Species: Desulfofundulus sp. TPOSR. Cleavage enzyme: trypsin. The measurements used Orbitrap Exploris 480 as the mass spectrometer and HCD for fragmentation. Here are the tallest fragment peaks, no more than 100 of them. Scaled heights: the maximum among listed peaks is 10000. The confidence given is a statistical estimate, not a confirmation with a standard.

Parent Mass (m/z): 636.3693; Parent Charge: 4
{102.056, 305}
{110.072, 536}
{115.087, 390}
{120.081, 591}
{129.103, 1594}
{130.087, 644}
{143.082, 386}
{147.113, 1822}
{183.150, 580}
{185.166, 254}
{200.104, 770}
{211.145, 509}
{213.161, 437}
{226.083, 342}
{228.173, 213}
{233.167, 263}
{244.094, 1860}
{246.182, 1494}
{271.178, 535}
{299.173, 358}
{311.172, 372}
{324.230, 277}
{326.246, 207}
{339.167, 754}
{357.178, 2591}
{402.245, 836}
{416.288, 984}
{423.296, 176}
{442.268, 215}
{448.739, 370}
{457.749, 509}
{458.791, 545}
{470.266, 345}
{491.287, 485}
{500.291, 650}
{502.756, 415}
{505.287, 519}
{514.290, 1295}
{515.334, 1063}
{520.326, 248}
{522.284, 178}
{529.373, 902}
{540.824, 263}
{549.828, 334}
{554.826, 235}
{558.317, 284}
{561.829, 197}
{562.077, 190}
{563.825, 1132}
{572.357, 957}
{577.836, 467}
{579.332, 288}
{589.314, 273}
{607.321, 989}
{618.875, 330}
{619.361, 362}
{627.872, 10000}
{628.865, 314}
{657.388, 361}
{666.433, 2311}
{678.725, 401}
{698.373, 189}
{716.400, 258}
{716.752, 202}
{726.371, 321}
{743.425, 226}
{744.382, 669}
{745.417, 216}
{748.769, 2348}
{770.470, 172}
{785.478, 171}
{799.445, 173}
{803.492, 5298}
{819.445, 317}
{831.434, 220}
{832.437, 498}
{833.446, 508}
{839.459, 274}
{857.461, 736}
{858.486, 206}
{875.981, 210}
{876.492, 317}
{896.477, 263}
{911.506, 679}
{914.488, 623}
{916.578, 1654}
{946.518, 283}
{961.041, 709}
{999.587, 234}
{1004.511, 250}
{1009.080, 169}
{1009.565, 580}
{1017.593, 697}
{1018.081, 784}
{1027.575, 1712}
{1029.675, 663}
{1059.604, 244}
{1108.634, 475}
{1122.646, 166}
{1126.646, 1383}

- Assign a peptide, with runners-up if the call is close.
  AAGVPIIVAINKIDRPDANPDRVK - 98%

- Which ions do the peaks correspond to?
  a2 (115.087); y1-H2O (129.103); y1-NH3 (130.087); b2 (143.082); y1 (147.113); b3 (200.104); y2-H2O (228.173); y2 (246.182); a4 (271.178); b4 (299.173); y8-H2O 2+ (448.739); y18 3+ (678.725); y12 2+ (698.373); y20 3+ (748.769); y7 (799.445); y14 2+ (819.445); y15 2+ (875.981); y16 2+ (911.506); y17 2+ (961.041); y20 2+ (1122.646)

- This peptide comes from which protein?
  Translation initiation factor IF-2 (infB, A0A1M6B4N7, Desulfofundulus thermosubterraneus), residues 448 to 471.

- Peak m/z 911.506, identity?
  The annotation at m/z 911.506 is y16 2+, which stands for the last 16 residues (AINKIDRPDANPDRVK), charge 2+.

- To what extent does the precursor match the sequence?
  The calculated m/z comes out at 636.3671, for an error of +3.5 ppm.

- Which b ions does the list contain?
  b2, b3 and b4.